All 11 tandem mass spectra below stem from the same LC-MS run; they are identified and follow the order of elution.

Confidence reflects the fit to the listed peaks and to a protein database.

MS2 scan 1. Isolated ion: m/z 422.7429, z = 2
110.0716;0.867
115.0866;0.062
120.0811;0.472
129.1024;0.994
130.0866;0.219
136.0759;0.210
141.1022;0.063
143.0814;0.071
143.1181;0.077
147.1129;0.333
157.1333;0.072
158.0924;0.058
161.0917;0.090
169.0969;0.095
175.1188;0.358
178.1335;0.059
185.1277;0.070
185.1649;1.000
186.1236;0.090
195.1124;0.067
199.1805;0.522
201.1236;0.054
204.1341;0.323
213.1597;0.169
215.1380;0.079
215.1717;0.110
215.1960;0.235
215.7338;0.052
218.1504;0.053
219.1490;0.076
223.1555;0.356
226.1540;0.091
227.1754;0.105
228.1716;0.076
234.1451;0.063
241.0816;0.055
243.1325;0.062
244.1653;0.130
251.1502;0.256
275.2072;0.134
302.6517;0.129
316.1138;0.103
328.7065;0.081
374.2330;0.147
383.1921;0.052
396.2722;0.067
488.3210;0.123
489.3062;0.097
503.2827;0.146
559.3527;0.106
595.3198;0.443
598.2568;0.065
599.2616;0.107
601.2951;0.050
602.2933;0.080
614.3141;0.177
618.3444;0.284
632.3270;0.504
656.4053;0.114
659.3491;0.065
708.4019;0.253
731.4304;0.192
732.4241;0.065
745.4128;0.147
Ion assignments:
147.1129,y1+ +K
204.1341,y2+ +G
503.2827,y5+ +EGL
632.3270,y6+ +E
745.4128,y7+ +I
213.1597,b2+ +VI
129.1024,y1-H2O+
130.0866,y1-NH3+
186.1236,y2-H2O+
614.3141,y6-H2O+
185.1649,a2+
316.1138,EEG internal
Best candidate: VIEEGLGK 0.99
Matched intensity: 35% | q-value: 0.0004 | Neutral mass: 843.471 Da

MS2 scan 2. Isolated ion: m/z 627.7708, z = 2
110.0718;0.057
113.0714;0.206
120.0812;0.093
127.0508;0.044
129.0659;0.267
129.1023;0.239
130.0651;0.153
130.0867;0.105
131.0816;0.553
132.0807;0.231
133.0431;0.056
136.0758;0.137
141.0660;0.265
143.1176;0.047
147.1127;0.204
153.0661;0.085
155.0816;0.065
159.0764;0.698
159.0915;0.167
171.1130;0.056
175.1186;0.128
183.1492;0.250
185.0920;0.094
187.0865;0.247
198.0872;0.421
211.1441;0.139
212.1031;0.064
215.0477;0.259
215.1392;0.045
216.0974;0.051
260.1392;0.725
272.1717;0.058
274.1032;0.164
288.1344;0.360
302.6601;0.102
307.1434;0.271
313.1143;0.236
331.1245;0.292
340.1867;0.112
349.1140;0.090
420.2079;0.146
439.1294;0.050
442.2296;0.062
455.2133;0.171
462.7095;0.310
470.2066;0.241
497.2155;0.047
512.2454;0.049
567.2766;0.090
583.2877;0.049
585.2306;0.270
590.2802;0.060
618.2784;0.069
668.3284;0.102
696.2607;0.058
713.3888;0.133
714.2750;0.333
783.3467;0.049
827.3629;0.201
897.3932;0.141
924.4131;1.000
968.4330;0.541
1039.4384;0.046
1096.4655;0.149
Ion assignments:
147.1127,y1+ +K
307.1434,y2+ +C(+57.02)
470.2066,y3+ +Y
585.2306,y4+ +D
714.2750,y5+ +E
827.3629,y6+ +L
924.4131,y7+ +P
462.7095,y7++
1039.4384,y8+ +D
1096.4655,y9+ +G
159.0764,b2+ +GT
216.0974,b3+ +G
331.1245,b4+ +D
129.1023,y1-H2O+
130.0867,y1-NH3+
696.2607,y5-H2O+
141.0660,b2-H2O+
198.0872,b3-H2O+
313.1143,b4-H2O+
131.0816,a2+
183.1492,PL-CO internal
211.1441,PL internal
274.1032,TGD internal
340.1867,PLE internal
439.1294,DYC(+57.02) internal
455.2133,DPLE internal
618.2784,PLEDY internal
133.0431,Imm-C(cam)
136.0758,Imm-Y
Best candidate: GTGDPLEDYC(+57.02)K 0.99
Matched intensity: 58% | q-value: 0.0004 | Neutral mass: 1253.527 Da

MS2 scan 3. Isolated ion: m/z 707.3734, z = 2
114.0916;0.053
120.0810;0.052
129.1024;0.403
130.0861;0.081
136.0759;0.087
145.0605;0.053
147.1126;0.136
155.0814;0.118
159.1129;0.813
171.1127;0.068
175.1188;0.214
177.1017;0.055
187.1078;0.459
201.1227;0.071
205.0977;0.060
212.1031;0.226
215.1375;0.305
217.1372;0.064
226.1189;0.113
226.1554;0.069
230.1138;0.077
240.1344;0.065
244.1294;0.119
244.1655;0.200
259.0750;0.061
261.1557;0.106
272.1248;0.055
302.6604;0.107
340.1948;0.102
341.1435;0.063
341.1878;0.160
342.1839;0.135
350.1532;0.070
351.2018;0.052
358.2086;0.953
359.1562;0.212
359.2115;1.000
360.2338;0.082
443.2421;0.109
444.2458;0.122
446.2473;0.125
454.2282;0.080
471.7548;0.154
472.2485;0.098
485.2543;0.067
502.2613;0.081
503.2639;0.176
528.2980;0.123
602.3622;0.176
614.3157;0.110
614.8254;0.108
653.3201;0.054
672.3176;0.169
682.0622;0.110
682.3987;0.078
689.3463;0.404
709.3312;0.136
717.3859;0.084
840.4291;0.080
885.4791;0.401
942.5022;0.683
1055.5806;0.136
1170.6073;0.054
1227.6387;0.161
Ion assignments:
175.1188,y1+ +R
360.2338,y3+ +GK
602.3622,y5+ +LE
717.3859,y6+ +D
885.4791,y8+ +PA
443.2421,y8++
942.5022,y9+ +G
471.7548,y9++
1055.5806,y10+ +L
528.2980,y10++
1170.6073,y11+ +D
1227.6387,y12+ +G
614.3157,y12++
187.1078,b2+ +SV
244.1294,b3+ +G
359.1562,b4+ +D
472.2485,b5+ +L
226.1189,b3-H2O+
341.1435,b4-H2O+
454.2282,b5-H2O+
159.1129,a2+
444.2458,a5+
272.1248,VGD internal
Best candidate: SVGDLGPADLEGKR 0.99
Matched intensity: 41% | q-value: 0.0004 | Neutral mass: 1412.732 Da

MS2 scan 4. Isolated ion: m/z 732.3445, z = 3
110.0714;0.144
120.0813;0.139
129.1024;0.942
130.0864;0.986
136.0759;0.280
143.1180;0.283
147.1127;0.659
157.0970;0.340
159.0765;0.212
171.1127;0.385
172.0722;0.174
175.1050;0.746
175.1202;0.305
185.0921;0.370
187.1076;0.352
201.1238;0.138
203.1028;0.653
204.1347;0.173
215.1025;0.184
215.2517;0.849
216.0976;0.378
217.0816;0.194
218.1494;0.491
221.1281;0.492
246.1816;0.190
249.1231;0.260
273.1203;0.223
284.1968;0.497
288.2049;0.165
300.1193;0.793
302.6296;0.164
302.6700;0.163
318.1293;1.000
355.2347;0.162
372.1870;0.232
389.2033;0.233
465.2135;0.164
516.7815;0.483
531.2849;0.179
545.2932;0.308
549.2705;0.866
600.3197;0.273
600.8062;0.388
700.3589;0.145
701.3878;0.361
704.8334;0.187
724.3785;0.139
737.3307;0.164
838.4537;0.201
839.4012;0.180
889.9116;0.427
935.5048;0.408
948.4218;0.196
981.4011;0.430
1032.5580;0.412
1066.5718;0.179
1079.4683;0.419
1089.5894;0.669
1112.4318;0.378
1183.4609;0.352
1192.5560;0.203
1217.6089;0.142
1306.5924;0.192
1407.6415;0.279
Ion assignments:
147.1127,y1+ +K
218.1494,y2+ +A
948.4218,y8+
1079.4683,y9+ +M
1192.5560,y10+ +I
1306.5924,y11+ +N
1407.6415,y12+ +T
889.9116,y16++
203.1028,b2+ +TT
318.1293,b3+ +D
129.1024,y1-H2O+
130.0864,y1-NH3+
201.1238,y2-NH3+
185.0921,b2-H2O+
300.1193,b3-H2O+
175.1050,a2+
273.1203,TGN internal
372.1870,VTGN internal
Best candidate: TTDVTGNVTNIMNDKDEEAK 0.99
Matched intensity: 39% | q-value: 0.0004 | Neutral mass: 2194.012 Da

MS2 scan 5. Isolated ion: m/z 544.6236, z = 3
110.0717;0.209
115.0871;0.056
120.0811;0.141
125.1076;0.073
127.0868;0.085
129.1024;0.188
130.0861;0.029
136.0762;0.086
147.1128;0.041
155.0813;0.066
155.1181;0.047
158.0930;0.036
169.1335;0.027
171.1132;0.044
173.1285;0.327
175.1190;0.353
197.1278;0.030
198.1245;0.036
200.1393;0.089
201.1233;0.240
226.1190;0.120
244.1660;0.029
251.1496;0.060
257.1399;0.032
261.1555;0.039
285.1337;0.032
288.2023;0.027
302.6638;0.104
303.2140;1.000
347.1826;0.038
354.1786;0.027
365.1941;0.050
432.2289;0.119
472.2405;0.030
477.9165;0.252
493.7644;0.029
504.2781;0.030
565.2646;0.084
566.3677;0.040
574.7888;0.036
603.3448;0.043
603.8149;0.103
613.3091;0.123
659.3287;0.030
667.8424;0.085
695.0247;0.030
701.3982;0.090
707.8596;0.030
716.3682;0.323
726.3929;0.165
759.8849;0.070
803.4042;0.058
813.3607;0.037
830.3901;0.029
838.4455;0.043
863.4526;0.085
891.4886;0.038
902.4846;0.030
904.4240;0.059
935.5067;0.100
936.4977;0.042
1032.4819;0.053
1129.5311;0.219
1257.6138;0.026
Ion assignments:
175.1190,y1+ +R
303.2140,y2+ +K
603.8149,y9++
667.8424,y10++ +Q
716.3682,y11++ +P
477.9165,y11+++
759.8849,y12++ +S
201.1233,b2+ +LS
158.0930,y1-NH3+
659.3287,y10-NH3++
707.8596,y11-NH3++
173.1285,a2+
198.1245,PQ-CO internal
226.1190,PQ internal
354.1786,PQQ internal
120.0811,Imm-F
Best candidate: LSPQQLRDEFDKR 0.99
Matched intensity: 50% | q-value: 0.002 | Neutral mass: 1630.849 Da

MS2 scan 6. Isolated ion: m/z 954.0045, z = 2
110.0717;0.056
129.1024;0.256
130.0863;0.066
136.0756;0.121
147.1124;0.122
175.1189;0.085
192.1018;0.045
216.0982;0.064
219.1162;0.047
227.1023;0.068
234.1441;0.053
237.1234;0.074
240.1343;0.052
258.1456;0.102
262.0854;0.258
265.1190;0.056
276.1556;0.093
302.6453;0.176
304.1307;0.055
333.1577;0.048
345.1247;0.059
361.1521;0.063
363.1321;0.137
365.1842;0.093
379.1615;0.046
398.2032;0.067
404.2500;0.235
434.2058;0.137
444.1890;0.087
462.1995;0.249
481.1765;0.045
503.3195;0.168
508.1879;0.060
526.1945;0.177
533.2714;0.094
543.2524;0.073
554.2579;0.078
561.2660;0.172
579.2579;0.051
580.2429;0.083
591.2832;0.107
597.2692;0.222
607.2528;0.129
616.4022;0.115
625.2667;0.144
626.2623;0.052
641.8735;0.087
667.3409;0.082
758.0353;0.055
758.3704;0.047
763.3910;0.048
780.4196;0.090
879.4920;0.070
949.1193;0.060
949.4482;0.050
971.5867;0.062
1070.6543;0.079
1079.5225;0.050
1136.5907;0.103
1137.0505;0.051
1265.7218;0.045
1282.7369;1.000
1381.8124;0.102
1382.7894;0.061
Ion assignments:
147.1124,y1+ +K
276.1556,y2+ +E
404.2500,y3+ +K
503.3195,y4+ +V
616.4022,y5+ +I
971.5867,y8+ +NQI
1070.6543,y9+ +V
1282.7369,y11+ +PD
641.8735,y11++
1381.8124,y12+ +V
265.1190,b2+ +YT
379.1615,b4+ +GG
526.1945,b5+ +M(+15.99)
625.2667,b6+ +V
129.1024,y1-H2O+
130.0863,y1-NH3+
258.1456,y2-H2O+
1265.7218,y11-NH3+
304.1307,b3-H2O+
361.1521,b4-H2O+
462.1995,b5-CH4SO+
508.1879,b5-H2O+
561.2660,b6-CH4SO+
607.2528,b6-H2O+
237.1234,a2+
597.2692,a6+
216.0982,TGG internal
262.0854,GGM(+15.99) internal
363.1321,TGGM(+15.99) internal
554.2579,PDVNQ internal
667.3409,PDVNQI internal
136.0756,Imm-Y
Best candidate: YTGGM(+15.99)VPDVNQIIVKEK 0.99
Matched intensity: 68% | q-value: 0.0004 | Neutral mass: 1905.994 Da

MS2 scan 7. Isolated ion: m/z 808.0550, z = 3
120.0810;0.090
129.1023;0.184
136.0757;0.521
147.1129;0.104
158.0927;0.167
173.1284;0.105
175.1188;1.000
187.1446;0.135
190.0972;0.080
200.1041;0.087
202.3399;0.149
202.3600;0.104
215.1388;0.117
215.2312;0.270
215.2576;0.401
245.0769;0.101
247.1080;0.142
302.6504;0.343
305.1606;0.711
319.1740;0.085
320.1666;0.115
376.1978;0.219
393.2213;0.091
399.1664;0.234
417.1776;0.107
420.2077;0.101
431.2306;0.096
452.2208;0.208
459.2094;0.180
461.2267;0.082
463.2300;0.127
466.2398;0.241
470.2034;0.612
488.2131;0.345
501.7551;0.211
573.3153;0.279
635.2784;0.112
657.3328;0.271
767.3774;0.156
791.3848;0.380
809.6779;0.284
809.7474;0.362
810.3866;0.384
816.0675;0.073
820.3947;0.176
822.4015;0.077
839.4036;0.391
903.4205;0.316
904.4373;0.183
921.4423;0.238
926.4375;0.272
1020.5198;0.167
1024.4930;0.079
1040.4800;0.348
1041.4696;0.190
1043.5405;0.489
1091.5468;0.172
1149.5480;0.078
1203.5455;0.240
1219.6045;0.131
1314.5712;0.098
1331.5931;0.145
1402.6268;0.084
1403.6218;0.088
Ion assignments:
175.1188,y1+ +R
319.1740,y3+ +SG
466.2398,y4+ +F
839.4036,y7+ +PFE
420.2077,y7++
926.4375,y8+ +S
1040.4800,y9+ +N
1203.5455,y10+ +Y
1331.5931,y11+ +Q
1402.6268,y12+ +A
657.3328,b7+
820.3947,b8+ +Y
921.4423,b9+ +T
461.2267,b9++
1020.5198,b10+ +V
1091.5468,b11+ +A
1219.6045,b12+ +Q
158.0927,y1-NH3+
1314.5712,y11-NH3+
320.1666,b7-H2O++
903.4205,b9-H2O+
452.2208,b9-H2O++
501.7551,b10-H2O++
200.1041,AQ internal
120.0810,Imm-F
136.0757,Imm-Y
1403.6218,y12+ iso1
Best candidate: RADAATAYTVAQYNSPFEFSGR 0.99
Matched intensity: 43% | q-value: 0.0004 | Neutral mass: 2421.143 Da

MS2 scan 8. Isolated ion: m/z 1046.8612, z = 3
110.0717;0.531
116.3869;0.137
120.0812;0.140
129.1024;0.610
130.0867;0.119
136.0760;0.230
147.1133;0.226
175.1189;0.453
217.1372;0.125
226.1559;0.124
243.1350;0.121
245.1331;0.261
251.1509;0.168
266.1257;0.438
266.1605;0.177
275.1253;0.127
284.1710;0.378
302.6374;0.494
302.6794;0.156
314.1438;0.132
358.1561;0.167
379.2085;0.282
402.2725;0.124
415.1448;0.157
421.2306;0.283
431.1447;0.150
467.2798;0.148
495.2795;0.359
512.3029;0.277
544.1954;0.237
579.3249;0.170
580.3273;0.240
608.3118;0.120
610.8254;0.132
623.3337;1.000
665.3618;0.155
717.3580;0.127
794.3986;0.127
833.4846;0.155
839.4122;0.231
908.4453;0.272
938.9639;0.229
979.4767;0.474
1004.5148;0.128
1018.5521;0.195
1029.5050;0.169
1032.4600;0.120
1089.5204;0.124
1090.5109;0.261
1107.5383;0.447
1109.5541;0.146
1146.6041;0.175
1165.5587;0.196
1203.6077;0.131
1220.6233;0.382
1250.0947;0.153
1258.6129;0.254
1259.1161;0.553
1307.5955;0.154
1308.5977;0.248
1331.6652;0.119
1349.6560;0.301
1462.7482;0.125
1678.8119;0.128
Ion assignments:
147.1133,y1+ +K
284.1710,y2+ +H
421.2306,y3+ +H
665.3618,y5+ +ML
794.3986,y6+ +E
908.4453,y7+ +N
979.4767,y8+ +A
1107.5383,y9+ +Q
1220.6233,y10+ +I
610.8254,y10++
1349.6560,y11+ +E
1462.7482,y12+ +L
1678.8119,y14+ +TD
1258.6129,y23++
245.1331,b2+ +IM
495.2795,b4+ +IH
623.3337,b5+ +Q
833.4846,b7+ +PL
1018.5521,b10+ +GGA
1146.6041,b11+ +Q
1203.6077,b12+ +G
1331.6652,b13+ +Q
129.1024,y1-H2O+
130.0867,y1-NH3+
266.1605,y2-H2O+
1089.5204,y9-H2O+
1090.5109,y9-NH3+
1250.0947,y23-NH3++
217.1372,a2+
467.2798,a4+
243.1350,LE internal
251.1509,IH internal
266.1257,HQ internal
275.1253,HH internal
314.1438,QGQ internal
379.2085,IHQ internal
110.0717,Imm-H
1259.1161,y23++ iso1
Best candidate: IMIHQPLGGAQGQETDLEIQANEMLHHK 0.99
Matched intensity: 66% | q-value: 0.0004 | Neutral mass: 3137.562 Da

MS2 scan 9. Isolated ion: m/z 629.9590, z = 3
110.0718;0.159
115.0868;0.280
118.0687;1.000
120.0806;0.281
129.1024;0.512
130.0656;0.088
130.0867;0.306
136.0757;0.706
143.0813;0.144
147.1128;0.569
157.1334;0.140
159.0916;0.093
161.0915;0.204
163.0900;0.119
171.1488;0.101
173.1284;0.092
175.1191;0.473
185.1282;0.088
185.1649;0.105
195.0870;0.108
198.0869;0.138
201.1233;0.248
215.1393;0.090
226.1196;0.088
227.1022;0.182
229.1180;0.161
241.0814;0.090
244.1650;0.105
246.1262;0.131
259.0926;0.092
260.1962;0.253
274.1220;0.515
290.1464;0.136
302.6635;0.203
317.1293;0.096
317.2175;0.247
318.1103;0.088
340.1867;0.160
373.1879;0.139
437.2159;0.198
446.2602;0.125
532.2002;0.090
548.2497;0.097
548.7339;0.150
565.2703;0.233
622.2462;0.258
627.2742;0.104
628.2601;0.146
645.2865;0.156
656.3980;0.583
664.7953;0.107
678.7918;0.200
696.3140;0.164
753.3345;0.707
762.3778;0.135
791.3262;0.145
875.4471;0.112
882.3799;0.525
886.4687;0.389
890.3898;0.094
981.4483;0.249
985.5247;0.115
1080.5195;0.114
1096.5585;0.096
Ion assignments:
175.1191,y1+ +R
290.1464,y2+ +D
437.2159,y3+ +F
565.2703,y4+ +Q
696.3140,y5+ +M
753.3345,y6+ +G
882.3799,y7+ +E
981.4483,y8+ +V
1080.5195,y9+ +V
532.2002,b5+
645.2865,b6+ +L
548.2497,y4-NH3+
627.2742,b6-H2O+
628.2601,b6-NH3+
791.3262,b7-NH3+
890.3898,b8-NH3+
317.1293,GMQ internal
318.1103,EGM internal
120.0806,Imm-F
136.0757,Imm-Y
Best candidate: SSENNLYVVEGMQFDR 0.99
Matched intensity: 34% | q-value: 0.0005 | Neutral mass: 1886.855 Da

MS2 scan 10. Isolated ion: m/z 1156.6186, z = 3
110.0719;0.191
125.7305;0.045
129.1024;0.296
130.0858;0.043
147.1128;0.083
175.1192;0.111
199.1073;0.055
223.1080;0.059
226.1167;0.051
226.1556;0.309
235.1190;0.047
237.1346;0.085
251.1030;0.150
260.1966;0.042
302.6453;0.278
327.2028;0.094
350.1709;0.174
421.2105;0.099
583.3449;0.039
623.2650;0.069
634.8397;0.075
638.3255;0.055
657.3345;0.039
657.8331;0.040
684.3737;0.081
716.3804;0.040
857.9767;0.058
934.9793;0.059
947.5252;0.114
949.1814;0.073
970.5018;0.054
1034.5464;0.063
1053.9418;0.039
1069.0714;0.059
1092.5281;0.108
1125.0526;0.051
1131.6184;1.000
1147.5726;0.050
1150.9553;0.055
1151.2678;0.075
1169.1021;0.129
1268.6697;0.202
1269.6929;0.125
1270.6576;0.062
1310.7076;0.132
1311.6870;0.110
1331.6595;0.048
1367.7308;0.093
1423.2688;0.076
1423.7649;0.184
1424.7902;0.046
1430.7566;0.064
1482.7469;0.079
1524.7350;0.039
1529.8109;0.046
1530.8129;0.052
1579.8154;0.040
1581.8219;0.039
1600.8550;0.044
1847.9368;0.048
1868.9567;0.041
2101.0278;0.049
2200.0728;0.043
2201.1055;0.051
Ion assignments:
175.1192,y1+ +R
638.3255,y6+
947.5252,y9+ +PLV
1034.5464,y10+ +S
1131.6184,y11+ +P
1268.6697,y12+ +H
634.8397,y12++
1367.7308,y13+ +V
684.3737,y13++
1482.7469,y14+ +D
1581.8219,y15+ +V
1069.0714,y21++
1310.7076,y26++
1423.2688,y28++ +PK
251.1030,b2+ +SY
350.1709,b3+ +V
421.2105,b4+ +A
623.2650,b6+ +SD
1331.6595,b13+
1430.7566,b14+ +V
1529.8109,b15+ +V
1600.8550,b16+ +A
1169.1021,b23++
657.3345,b13-H2O++
657.8331,b13-NH3++
1868.9567,b19-H2O+
934.9793,b19-H2O++
223.1080,a2+
1150.9553,prec-NH3+++
199.1073,PT internal
226.1556,PK internal
235.1190,HP internal
237.1346,VH internal
327.2028,KPT internal
583.3449,PTATIV internal
110.0719,Imm-H
1423.7649,y28++ iso1
1530.8129,b15+ iso1
Best candidate: SYVASDPKPTATIVVAGTQVDVHPSPLVAAFSSR 0.99
Matched intensity: 69% | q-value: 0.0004 | Neutral mass: 3466.834 Da

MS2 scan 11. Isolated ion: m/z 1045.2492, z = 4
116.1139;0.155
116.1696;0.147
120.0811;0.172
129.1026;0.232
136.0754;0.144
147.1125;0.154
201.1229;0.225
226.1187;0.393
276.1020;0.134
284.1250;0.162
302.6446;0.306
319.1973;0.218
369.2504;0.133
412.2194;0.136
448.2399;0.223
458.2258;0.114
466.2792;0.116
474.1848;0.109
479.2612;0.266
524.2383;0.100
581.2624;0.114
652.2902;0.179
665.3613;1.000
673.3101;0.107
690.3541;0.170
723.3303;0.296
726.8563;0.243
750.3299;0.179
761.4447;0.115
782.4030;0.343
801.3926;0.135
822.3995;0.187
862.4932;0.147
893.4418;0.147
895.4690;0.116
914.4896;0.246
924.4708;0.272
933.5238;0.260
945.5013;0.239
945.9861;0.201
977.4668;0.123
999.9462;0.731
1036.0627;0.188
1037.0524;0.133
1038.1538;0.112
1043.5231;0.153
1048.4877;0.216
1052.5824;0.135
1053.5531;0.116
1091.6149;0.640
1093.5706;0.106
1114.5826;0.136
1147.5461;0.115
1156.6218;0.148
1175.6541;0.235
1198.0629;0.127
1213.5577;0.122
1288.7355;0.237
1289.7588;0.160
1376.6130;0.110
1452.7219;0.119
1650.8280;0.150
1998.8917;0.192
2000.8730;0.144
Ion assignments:
147.1125,y1+ +K
690.3541,y8+
924.4708,y10+ +PH
1213.5577,y12+ +C(+57.02)E
1376.6130,y13+ +Y
1998.8917,y19+
999.9462,y19++
201.1229,b2+ +IS
458.2258,b4+ +QE
750.3299,b6+ +EY
977.4668,b8+ +LN
1048.4877,b9+ +A
129.1026,y1-H2O+
1147.5461,y22-H2O++
1198.0629,y23-H2O++
226.1187,APG internal
284.1250,PGE internal
474.1848,SQEE internal
120.0811,Imm-F
136.0754,Imm-Y
Best candidate: ISQEEYLNAPGETFSVTLTVPGTYGFYC(+57.02)EPHAGAGMVGK 0.90
Matched intensity: 31% | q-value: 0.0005 | Neutral mass: 4176.968 Da

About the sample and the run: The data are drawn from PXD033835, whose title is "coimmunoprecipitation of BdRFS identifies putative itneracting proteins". Taxonomy: Brachypodium distachyon. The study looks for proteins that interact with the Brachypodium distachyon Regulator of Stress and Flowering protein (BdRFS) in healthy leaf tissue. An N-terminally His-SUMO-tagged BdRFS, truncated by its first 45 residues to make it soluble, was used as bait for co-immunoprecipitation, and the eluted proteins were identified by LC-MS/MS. Sample conditions: material: leaf; health: healthy; extract: co-immunoprecipitation eluate, in-gel trypsin digest. Proteins were subjected to digestion with trypsin. How were the spectra acquired? On Q Exactive HF, using HCD.